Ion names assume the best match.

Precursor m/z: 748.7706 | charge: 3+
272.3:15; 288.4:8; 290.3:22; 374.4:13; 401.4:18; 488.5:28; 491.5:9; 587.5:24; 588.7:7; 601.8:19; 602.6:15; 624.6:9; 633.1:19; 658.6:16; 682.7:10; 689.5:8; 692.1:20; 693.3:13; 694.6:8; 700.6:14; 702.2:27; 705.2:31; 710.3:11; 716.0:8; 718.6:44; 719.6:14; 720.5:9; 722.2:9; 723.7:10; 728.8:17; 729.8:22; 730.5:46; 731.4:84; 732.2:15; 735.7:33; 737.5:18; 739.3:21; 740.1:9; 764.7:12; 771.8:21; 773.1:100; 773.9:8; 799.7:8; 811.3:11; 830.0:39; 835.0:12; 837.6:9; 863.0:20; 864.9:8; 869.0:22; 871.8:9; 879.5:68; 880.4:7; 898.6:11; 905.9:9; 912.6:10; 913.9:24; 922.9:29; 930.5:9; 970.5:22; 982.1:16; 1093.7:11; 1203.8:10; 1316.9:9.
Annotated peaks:
288.4  y2 +LR
401.4  y3 +L
488.5  y4 +S
587.5  y5 +V
700.6  y6 +L
771.8  y7 +A
982.1  y19++
658.6  b13++
702.2  b14++ +S
737.5  b15++ +A
773.1  b16++ +A
922.9  b19++ +LVS
879.5  b9 or b18++
Putative peptide: GPQPADAELPLLLSAALVSLLR
Certainty: 0.90
Chemical formula: C102H174N26O30 | Monoisotopic mass: 2243.2889 Da | Precursor error: +0.5 ppm | Share of listed intensity explained: 31% | Precursor neutral mass: 2243.290 Da | Order taken from the database: G1-Q3, P4-L13, L21-R22

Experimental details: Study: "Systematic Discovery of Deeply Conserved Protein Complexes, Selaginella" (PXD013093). Sample origin: Selaginella moellendorffii. Sample conditions: run type: fraction series; material: green tissue; extract: native protein extract, size exclusion chromatography; fraction: SEC fraction 05. Protease for the digest: trypsin. Instrument of acquisition: Orbitrap Fusion Lumos. Low-resolution MS/MS; allow 0.5 m/z on fragment masses.